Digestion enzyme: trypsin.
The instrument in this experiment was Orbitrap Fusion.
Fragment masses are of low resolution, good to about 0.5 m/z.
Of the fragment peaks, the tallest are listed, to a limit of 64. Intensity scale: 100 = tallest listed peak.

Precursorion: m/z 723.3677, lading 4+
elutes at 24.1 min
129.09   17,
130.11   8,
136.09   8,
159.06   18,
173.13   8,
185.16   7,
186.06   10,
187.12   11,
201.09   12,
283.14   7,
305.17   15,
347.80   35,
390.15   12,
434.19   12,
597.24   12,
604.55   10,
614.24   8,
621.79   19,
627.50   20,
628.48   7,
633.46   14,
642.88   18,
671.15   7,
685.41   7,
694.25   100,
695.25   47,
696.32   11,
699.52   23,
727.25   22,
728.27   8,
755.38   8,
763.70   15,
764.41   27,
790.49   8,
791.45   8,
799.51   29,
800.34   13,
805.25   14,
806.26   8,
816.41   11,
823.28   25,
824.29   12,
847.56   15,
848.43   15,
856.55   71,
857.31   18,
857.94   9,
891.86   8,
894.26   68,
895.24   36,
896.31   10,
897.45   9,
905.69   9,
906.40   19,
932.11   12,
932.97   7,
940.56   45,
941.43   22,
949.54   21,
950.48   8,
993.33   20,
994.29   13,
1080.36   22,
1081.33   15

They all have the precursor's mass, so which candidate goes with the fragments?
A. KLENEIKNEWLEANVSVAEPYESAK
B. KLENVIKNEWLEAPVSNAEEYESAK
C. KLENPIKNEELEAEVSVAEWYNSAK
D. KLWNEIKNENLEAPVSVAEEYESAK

It's A: KLENEIKNEWLEANVSVAEPYESAK.

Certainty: secure, 99%
What each peak is: y6+ (694.25), b14++ (856.55), y8+ (894.26), y6+ M+1 (695.25), b16-H2O++ (940.56), y8+ M+1 (895.24), y6++ (347.80), b13++ (799.51), y7+ (823.28), b11++ (699.52), y10+ (1080.36), b6+ (727.25), b16++ (949.54), y9+ (993.33), imm(W) (159.06), b10++ (642.88), y10+ M+1 (1081.33), b12++ (763.70), y3+ (305.17), y7-H2O+ (805.25), y9+ M+1 (994.29), y7+ M+1 (824.29), y4+ (434.19), y5+ (597.24), b3++ (186.06), b15++ (905.69), b5+ (614.24), imm(Y) (136.09), b6+ M+1 (728.27), b13-H2O++ (790.49)